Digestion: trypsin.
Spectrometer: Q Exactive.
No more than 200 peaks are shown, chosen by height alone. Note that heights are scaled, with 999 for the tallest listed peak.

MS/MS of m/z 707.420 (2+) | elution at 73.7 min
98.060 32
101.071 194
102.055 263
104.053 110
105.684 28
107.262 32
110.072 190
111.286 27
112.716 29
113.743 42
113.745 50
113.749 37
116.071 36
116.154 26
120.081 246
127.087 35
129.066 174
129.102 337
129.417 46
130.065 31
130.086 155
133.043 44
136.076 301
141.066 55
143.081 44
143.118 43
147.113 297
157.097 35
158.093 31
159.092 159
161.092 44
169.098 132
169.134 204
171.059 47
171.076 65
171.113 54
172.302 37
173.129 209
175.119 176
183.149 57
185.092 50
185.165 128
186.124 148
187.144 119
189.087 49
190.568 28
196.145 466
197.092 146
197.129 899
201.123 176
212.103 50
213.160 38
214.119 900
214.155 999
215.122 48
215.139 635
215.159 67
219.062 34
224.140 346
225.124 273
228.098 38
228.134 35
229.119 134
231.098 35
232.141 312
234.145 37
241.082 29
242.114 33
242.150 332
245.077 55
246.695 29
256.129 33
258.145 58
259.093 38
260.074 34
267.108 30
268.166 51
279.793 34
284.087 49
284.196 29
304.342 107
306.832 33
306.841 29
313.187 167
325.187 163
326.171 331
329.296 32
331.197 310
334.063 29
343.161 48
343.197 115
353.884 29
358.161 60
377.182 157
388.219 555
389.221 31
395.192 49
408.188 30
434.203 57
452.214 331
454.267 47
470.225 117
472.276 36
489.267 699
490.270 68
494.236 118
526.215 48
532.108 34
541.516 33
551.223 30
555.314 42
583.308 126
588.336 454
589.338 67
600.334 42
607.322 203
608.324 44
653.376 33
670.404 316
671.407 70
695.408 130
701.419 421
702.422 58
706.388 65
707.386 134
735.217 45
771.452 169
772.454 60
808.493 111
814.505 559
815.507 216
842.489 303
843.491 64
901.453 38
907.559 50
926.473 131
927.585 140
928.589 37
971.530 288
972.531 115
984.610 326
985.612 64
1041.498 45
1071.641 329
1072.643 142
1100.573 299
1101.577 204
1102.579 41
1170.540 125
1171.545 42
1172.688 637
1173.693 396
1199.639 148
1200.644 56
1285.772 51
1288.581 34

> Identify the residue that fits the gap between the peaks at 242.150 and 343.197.
The match is threonine (T): gap 101.047, residue mass 101.048.

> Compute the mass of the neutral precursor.
1412.825 Da [(m/z − 1.00728) × 2].

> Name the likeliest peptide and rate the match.
QLTSGLLLVTGPSK
Conf.: confident, 99%
Other possibilities: nothing close

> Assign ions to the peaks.
101.071  a1
129.102  y1-18
130.086  y1-17
143.118  int(GL-28)
147.113  y1
157.097  int(PS-28)
161.092  int(TS-28)
171.076  int(TS-18)
171.113  int(GL)
173.129  int(VT-28)
185.092  int(PS)
185.165  int(LV-28)
187.144  int(LT-28)
189.087  int(TS)
197.129  int(LT-18)
201.123  int(VT)
213.160  int(LV)
214.155  a2
215.139  int(LT)
215.159  a2 M+1
224.140  b2-18
225.124  b2-17
234.145  y2
242.114  int(GPS)
242.150  b2
256.129  int(TGP)
258.145  int(SGL)
284.196  int(GLL)
313.187  y3-18
325.187  b3-18
326.171  b3-17
331.197  y3
343.161  int(TGPS)
343.197  b3
388.219  y4
389.221  y4 M+1
470.225  b5-17
489.267  y5
490.270  y5 M+1
583.308  b6-17
588.336  y6
589.338  y6 M+1
600.334  b6
695.408  b7-18
701.419  y7
702.422  y7 M+1
808.493  b8-18
814.505  y8
815.507  y8 M+1
907.559  b9-18
927.585  y9
928.589  y9 M+1
984.610  y10
985.612  y10 M+1
1071.641  y11
1072.643  y11 M+1
1172.688  y12
1173.693  y12 M+1
1285.772  y13

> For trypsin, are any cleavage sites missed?
None were missed.

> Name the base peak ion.
m/z 214.155 is due to a2, that is, the first 2 residues (QL), charge 1+, minus CO.

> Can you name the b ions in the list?
b2, b3 and b6.

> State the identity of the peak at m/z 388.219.
It is y4 at m/z 388.219: the last 4 residues (GPSK), charge 1+.